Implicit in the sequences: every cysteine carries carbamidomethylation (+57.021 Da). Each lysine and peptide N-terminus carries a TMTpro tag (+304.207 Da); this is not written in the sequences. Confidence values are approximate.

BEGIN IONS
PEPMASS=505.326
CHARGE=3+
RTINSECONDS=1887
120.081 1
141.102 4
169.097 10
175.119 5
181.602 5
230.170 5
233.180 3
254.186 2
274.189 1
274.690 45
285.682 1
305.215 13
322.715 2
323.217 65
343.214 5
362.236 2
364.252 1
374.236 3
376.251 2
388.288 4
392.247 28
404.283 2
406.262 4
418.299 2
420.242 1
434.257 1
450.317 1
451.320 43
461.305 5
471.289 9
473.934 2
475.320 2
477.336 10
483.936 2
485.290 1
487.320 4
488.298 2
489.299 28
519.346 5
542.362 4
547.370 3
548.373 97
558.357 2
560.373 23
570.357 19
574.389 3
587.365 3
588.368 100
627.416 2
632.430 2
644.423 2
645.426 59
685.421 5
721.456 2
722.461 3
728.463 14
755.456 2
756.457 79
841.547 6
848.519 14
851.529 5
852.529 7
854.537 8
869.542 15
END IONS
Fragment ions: y1 at 451.320, y2 at 548.373, y2++ at 274.690, y3 at 645.426, y3++ at 323.217, b2 at 489.299, b3 at 588.368, b4 at 685.421, b5 at 756.457, b6 at 869.542, y3-H2O at 627.416, b2-H2O at 471.289, b3-H2O at 570.357, b6-H2O at 851.529, a2 at 461.305, a3 at 560.373, a5 at 728.463, a6 at 841.547, PA-CO internal at 141.102, PA internal at 169.097, tag ion at 305.215
Peptide call: PSVPAIPPK
How sure: 0.90
Close rivals: SPVPAIPPK (0.05)
The order of two neighbouring residues is in doubt.
Elemental formula: C59[13C]14H122N12[15N]4O17
Matched intensity: 80%
Species: Mus musculus
Observed mass: 1512.956 Da
Stretches of unproven order: P1-S2

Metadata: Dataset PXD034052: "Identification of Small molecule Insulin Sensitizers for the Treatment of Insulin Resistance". The specimen is from Mus musculus. enzyme=trypsin. Peptides were fragmented with HCD and the spectra were recorded on Orbitrap Eclipse.